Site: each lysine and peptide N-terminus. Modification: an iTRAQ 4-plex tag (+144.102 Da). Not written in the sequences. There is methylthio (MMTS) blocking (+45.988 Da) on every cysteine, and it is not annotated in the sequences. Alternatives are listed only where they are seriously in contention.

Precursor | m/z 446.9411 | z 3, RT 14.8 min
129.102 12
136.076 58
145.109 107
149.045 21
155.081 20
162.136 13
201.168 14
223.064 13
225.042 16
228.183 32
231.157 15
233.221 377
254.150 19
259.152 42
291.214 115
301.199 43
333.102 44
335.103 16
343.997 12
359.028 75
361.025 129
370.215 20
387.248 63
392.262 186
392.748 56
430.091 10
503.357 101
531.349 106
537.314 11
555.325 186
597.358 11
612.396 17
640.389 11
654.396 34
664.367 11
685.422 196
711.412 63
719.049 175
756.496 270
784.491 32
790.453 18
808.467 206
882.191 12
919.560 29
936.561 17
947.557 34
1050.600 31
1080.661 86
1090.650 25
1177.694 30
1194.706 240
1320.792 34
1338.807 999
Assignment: NKPGVYTK
Conf.: 99%
Could also be: none found
Modifications: only the fixed ones
Formula: C53[13C]9H103N14[15N]3O15
Calculated mass: 1337.8033 Da
Intensity explained: 66%
Cleavages seen: 7 of 7
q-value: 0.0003
Precursor neutral mass: 1337.801 Da
Order not fixed by the main ion series: none
Labelled peaks: y1 = 291.214, y2 = 392.262, y3 = 555.325, y4 = 654.396, y5 = 711.412, y6 = 808.467, y7 = 1080.661, b1 = 259.152, b2 = 531.349, b4 = 685.422, b5 = 784.491, b5²⁺ = 392.748, b6 = 947.557, y3-H2O = 537.314, y6-H2O = 790.453, a1 = 231.157, a2 = 503.357, a5 = 756.496, a6 = 919.560, parent = 1338.807, internal-PGV = 254.150, Imm-Y = 136.076, tag ion = 145.109

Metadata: The study covers Triticum aestivum and Triticum turgidum subsp. durum. Sample conditions: material: wholemeal flour (grain); extract: total extractable protein (50% 1-propanol, Tris-HCl, DTT), tryptic peptides; itraq mix: control cultivar (114, 116) and ATI-silenced line (115, 117). Digest: trypsin. MS used: Q Exactive HF.